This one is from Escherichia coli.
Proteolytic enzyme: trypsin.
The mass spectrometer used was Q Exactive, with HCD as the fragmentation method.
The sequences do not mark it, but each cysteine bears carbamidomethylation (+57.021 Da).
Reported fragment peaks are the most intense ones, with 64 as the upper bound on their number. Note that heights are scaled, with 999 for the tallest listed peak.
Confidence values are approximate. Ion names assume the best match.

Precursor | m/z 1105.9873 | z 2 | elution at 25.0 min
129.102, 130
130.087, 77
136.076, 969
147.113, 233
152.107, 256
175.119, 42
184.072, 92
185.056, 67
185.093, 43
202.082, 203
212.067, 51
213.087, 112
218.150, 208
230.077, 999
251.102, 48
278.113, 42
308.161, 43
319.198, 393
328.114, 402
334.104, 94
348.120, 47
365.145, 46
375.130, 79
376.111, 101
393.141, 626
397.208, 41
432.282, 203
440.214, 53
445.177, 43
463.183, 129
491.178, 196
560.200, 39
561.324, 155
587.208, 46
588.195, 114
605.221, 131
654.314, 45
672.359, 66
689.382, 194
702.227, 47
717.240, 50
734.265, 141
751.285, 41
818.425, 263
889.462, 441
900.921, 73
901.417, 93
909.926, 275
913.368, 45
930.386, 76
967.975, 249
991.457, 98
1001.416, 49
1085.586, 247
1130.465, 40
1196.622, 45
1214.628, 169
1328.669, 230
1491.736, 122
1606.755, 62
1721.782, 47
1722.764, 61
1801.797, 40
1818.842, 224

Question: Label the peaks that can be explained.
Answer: 230.077 [b(2)]; 136.076 [immonium Y]; 393.141 [b(3)]; 889.462 [y(8)]; 328.114 [internal PDD]; 319.198 [y(3)]; 909.926 [y(15)++]; 818.425 [y(7)]; 1085.586 [y(9)]; 147.113 [y(1)]; 1328.669 [y(11)]; 1818.842 [y(15)]; 218.150 [y(2)]; 202.082 [a(2)]; 432.282 [y(4)]; 491.178 [internal DYPD]; 689.382 [y(6)]; 1214.628 [y(10)]; 561.324 [y(5)]; 734.265 [internal PDDYNE]; 605.221 [b(5)]; 129.102 [y(1)-H2O]; 1491.736 [y(12)]; 588.195 [b(5)-NH3]; 213.087 [internal PD]; 376.111 [b(3)-NH3]; 991.457 [y(16)++]; 901.417 [y(15)-NH3++]; 375.130 [b(3)-H2O]; 130.087 [y(1)-NH3]; 900.921 [y(15)-H2O++]; 672.359 [y(6)-NH3]; 1606.755 [y(13)]; 440.214 [internal NEK(cr)]; 212.067 [b(2)-H2O]; 1721.782 [y(14)]; 587.208 [b(5)-H2O]; 365.145 [a(3)]; 1196.622 [y(10)-H2O]; 185.093 [internal PD-CO]; 278.113 [internal YN]; 397.208 [internal EK(cr)A]

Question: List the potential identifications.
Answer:
  NDYPDDYNEK(cr)AEQELTAK (prob. 0.99)

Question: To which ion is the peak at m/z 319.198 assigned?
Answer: m/z 319.198 corresponds to y(3), i.e. the last 3 residues (TAK), charge 1+.

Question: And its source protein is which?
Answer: Glycerol-3-phosphate transporter (glpT, P08194), residues 225 to 242.

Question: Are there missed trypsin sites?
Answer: Missed sites: 0.

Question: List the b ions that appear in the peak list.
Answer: b2, b3 and b5.